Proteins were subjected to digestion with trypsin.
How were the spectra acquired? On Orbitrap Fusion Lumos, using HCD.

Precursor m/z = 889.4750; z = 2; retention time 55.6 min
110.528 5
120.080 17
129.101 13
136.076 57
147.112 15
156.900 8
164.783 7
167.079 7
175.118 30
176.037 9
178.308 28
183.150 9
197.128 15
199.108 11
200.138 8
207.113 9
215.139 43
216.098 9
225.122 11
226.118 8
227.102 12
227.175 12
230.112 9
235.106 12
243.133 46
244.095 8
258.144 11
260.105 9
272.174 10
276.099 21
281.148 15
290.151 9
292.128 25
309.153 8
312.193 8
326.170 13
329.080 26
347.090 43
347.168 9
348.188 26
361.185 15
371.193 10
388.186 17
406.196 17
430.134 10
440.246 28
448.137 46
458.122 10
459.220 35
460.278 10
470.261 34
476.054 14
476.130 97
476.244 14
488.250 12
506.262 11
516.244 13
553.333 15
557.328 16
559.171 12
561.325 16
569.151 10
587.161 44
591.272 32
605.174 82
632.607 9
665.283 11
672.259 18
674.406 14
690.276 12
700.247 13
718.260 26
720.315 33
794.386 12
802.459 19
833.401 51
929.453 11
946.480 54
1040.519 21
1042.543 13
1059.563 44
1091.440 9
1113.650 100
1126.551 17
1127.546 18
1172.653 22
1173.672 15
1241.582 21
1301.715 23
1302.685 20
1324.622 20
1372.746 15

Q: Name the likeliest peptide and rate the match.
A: ELYAGMPTIQITALEK
Probability correct: 99%

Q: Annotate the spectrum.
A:
147.112: y1
460.278: y4
561.325: y5
674.406: y6
802.459: y7
1113.650: y10
557.328: y10^2+
1301.715: y12
1372.746: y13
243.133: b2
406.196: b3
665.283: b6
129.101: y1-H2O
258.144: y2-H2O
225.122: b2-H2O
388.186: b3-H2O
459.220: b4-H2O
516.244: b5-H2O
215.139: a2
260.105: internal-AGM
292.128: internal-YAG
312.193: internal-PTI
348.188: internal-LYA
440.246: internal-PTIQ
553.333: internal-PTIQI
136.076: imm. Y

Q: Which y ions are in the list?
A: y1, y4, y5, y6, y7, y10, y12 and y13.

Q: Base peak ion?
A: The peak at m/z 1113.650 belongs to y10, i.e. the last 10 residues (PTIQITALEK), charge 1+.

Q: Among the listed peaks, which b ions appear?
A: b2, b3 and b6.